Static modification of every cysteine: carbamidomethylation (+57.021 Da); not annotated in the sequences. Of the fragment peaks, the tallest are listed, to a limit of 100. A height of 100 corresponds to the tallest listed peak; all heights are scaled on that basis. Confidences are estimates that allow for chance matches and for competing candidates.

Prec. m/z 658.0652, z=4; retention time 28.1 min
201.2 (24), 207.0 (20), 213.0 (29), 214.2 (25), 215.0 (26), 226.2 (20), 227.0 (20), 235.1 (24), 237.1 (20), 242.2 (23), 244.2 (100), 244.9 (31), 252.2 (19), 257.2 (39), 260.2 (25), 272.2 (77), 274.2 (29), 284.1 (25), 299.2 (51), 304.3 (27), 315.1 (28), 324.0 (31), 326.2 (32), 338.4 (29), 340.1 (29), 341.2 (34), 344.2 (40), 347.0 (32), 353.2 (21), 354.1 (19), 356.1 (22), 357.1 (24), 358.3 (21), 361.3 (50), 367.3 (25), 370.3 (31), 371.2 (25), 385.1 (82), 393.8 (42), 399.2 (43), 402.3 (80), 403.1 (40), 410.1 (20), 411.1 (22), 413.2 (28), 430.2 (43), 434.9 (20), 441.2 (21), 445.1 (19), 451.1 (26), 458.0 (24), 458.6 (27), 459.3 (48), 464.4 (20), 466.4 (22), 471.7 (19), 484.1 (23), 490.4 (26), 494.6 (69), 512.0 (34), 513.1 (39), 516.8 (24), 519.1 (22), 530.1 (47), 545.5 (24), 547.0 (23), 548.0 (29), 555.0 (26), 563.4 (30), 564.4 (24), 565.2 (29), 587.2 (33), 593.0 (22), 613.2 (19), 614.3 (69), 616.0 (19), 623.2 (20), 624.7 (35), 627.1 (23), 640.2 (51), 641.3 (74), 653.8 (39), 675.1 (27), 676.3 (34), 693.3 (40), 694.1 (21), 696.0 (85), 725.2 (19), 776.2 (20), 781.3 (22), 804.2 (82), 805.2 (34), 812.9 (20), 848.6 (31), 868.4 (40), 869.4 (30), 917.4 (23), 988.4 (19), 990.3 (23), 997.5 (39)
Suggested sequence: QLEGHQQLAAYYTEESGHASANPK
Est. probability: 99%
Competing matches: none in contention
Modifications: none
Chemical formula: C113H169N33O40
Error: +4.3 ppm
Explained intensity: 22%
Backbone bonds with an ion: 12 of 23
Species: Bacillus subtilis
Neutral mass: 2628.232 Da
Order not shown by the fragments: Q1-L2, E3-H5, Q7-L8, A10-Y11, T13-E14, G17-H18, A19-N22, P23-K24
Peak identities:
244.2: y2
587.2: y6
781.3: y8
868.4: y9
997.5: y10
614.3: y12++
696.0: y13++
812.9: y15++
848.6: y16++
242.2: b2
565.2: b5
693.3: b6
226.2: y2-H2O
340.1: y3-H2O
353.2: b3-H2O
917.4: b8-NH3
410.1: b4-H2O or y12+++
653.8: p-H2O++++
694.1: b6 isotope

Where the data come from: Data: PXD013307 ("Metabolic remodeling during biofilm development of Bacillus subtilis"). This sample is of Bacillus subtilis subsp. subtilis NCIB 3610 = ATCC 6051 = DSM 10 origin. Time-resolved study of metabolic remodeling during pellicle biofilm development in Bacillus subtilis, combining metabolomics, transcriptomics and proteomics. Biofilm cells were sampled at time points from 8 to 32 hours of growth; these runs are proteomic analyses of late biofilm time points. Conditions of this sample: strain: NCIB 3610; material: pellicle biofilm cells; time: 32 h. Proteins were subjected to digestion with trypsin. Fragmentation method: HCD. Fragment masses are of low resolution, good to about 0.5 m/z.